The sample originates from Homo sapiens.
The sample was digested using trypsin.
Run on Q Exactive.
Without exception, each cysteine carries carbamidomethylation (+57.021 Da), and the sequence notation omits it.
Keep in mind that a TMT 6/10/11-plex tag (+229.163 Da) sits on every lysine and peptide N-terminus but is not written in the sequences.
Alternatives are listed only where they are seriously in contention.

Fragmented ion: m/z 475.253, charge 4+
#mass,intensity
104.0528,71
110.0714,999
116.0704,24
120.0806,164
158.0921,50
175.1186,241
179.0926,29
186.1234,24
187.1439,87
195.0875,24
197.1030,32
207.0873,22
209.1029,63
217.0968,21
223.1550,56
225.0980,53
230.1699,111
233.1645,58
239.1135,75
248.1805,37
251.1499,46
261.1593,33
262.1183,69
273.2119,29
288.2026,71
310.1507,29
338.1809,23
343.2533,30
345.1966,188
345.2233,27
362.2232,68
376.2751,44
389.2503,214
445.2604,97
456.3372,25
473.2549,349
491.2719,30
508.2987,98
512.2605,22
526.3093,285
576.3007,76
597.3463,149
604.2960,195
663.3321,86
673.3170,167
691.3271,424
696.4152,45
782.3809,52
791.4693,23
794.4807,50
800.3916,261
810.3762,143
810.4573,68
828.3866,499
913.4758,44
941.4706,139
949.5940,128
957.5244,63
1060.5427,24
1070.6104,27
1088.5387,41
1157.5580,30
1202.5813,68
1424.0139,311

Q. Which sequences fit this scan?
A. DQMSHLFNVAHTLR - secure

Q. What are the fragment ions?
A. imm M (104.0528) | imm H (110.0714) | imm F (120.0806) | y1-NH3 (158.0921) | y1 (175.1186) | y3-H2O++ (186.1234) | int(SH-CO) (197.1030) | int(SH-H2O) (207.0873) | int(AH) (209.1029) | int(HL-CO) (223.1550) | int(SH) (225.0980) | tag ion (230.1699) | int(LF-CO) (233.1645) | int(HT) (239.1135) | int(HL) (251.1499) | int(LF) (261.1593) | int(FN) (262.1183) | y2 (288.2026) | int(AHT) (310.1507) | int(SHL) (338.1809) | b1 (345.1966) | y3 (389.2503) | a2 (445.2604) | b2 (473.2549) | y4-H2O (508.2987) | int(HLFN) (512.2605) | y4 (526.3093) | a3 (576.3007) | y5 (597.3463) | b3 (604.2960) | a4 (663.3321) | b4-H2O (673.3170) | b4 (691.3271) | y6 (696.4152) | a5 (800.3916) | b5-H2O (810.3762) | y7 (810.4573) | b5 (828.3866) | a6 (913.4758) | b6 (941.4706) | y8 (957.5244) | a7 (1060.5427) | y9 (1070.6104) | b7 (1088.5387) | b8 (1202.5813)